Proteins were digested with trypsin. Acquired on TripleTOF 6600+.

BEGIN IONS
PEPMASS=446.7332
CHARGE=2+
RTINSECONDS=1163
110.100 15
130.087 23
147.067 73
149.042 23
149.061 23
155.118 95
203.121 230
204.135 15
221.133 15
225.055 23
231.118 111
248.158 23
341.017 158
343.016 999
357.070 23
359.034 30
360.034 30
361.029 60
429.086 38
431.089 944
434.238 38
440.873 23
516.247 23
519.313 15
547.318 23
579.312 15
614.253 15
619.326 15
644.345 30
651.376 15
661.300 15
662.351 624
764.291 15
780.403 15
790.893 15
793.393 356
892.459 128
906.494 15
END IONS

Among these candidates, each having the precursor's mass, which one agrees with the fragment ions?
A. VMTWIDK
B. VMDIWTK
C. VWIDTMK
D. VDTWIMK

Which one? B, VMDIWTK. Matched b and y fragment ions: 3 for A, 6 for B, 1 for C and 1 for D.

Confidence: very high
Identified fragments: 662.351 [y5]; 793.393 [y6]; 203.121 [a2]; 892.459 [precursor]; 231.118 [b2]; 434.238 [y3]; 644.345 [y5-18]; 130.087 [y1-17]; 248.158 [y2]; 516.247 [DIWT internal]; 547.318 [y4]